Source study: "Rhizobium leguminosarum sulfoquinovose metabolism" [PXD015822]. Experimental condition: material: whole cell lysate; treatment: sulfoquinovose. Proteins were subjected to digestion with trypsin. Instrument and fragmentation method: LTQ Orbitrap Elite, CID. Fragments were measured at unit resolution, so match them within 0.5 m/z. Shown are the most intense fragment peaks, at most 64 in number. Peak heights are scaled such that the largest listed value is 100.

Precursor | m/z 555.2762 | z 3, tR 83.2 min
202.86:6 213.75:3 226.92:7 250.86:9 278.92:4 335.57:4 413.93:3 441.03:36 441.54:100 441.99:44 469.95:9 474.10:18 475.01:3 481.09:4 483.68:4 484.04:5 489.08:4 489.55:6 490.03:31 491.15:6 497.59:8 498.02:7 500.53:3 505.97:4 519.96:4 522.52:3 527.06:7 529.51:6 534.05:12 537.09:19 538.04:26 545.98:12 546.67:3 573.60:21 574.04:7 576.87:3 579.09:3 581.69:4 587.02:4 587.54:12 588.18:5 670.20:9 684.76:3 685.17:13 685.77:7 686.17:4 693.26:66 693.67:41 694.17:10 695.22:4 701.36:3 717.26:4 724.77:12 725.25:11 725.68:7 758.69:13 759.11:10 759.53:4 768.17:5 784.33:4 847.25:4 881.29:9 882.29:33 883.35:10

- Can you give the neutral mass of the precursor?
  1662.807 Da [(m/z − 1.00728) × 3].

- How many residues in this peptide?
  Peptide length = 14 residues.

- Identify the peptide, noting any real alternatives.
  - FMGIHFM[Oxidation]NPVPVMK [98%]

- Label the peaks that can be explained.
  250.86 a2, 278.92 b2, 441.03 b7++, 474.10 y4, 475.01 y4 iso1, 497.59 b8++, 537.09 b9-H2O++, 545.98 b9++, 670.20 y6, 693.26 y12++, 758.69 y13++, 784.33 y7

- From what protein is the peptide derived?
  3-hydroxyacyl-CoA dehydrogenase, NAD binding domain family protein (A4A59_00955, A0A154ILT4, Rhizobium leguminosarum), residues 138 to 151 (shared; other genes: 5).